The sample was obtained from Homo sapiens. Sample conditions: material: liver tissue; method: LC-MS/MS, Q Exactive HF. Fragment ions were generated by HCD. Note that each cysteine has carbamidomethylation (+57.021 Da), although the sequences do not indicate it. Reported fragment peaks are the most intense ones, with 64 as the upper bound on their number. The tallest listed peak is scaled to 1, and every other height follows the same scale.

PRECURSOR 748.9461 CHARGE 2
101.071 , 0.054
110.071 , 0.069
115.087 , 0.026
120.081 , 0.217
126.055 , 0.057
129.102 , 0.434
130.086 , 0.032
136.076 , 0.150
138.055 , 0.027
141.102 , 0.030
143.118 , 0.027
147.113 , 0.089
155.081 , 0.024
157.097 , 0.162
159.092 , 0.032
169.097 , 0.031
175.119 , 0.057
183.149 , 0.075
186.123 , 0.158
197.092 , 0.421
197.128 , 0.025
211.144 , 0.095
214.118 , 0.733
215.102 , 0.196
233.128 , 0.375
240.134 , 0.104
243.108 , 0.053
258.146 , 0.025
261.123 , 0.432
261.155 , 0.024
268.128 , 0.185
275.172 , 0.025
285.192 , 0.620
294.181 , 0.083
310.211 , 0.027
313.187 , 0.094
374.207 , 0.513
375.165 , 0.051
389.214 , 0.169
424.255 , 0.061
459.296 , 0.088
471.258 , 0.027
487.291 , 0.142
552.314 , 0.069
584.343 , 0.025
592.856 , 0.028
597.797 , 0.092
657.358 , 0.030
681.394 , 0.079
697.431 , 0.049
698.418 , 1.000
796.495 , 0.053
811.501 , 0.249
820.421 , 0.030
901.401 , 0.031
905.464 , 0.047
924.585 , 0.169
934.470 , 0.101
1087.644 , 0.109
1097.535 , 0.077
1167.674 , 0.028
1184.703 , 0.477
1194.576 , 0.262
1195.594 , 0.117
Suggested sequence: VGGVPYLLPLVNQK 99%
Chemical formula: C71H117N17O18 | Monoisotopic mass: 1495.8762 Da | Source protein: Ester hydrolase C11orf54 (C11orf54, Q9H0W9) | Organism: Homo sapiens
Annotation: Q immonium 101.071, a2 129.102, y1-NH3 130.086, Y immonium 136.076, y1 147.113, b2 157.097, internal-LP-CO 183.149, a3 186.123, internal-VP 197.128, internal-LP 211.144, b3 214.118, internal-PY-CO 233.128, internal-NQ 243.108, y2-NH3 258.146, internal-PY 261.123, y2 275.172, a4 285.192, internal-PLV 310.211, b4 313.187, internal-PYL 374.207, y3 389.214, internal-PLVN 424.255, y4-NH3 471.258, internal-PYLL 487.291, internal-PLVNQ 552.314, y5-NH3 584.343, y10^2 592.856, y6-NH3 681.394, internal-PYLLPL 697.431, y6 698.418, y7 811.501, y8 924.585, y9 1087.644, y10-NH3 1167.674, y10 1184.703